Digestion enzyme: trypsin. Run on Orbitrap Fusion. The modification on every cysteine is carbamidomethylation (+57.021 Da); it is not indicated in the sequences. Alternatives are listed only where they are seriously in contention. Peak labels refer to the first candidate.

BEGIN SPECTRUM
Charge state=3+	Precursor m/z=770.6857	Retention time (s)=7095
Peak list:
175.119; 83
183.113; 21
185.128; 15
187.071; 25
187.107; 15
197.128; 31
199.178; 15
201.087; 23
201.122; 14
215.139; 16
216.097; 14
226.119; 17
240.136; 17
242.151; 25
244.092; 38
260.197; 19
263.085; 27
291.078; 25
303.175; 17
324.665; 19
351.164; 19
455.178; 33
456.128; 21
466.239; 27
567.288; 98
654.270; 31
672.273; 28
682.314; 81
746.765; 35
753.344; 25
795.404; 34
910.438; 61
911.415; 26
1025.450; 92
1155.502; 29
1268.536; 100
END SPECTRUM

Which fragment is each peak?
y1 = 175.119, y2 = 303.175, y3 = 466.239, y4 = 567.288, y5 = 682.314, y6 = 795.404, y8 = 1025.450, y10 = 1268.536, b2 = 242.151, b4-NH3 = 455.178, b6-H2O = 654.270, b7-H2O = 753.344, b9-H2O = 911.415, int(DA) = 187.071, int(TL-H2O) = 197.128, int(AE) = 201.087, int(TL) = 215.139, int(NE-CO) = 216.097, int(NE) = 244.092

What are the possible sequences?
1) QLDDAEVGTLNEDDLDTYQR - 0.99

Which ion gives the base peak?
m/z 1268.536 is identified as y10, representing the last 10 residues (NEDDLDTYQR), charge 1+.

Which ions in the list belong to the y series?
y1, y2, y3, y4, y5, y6, y8 and y10.

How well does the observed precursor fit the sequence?
Using the theoretical m/z of 770.6838, one obtains an error of +2.5 ppm.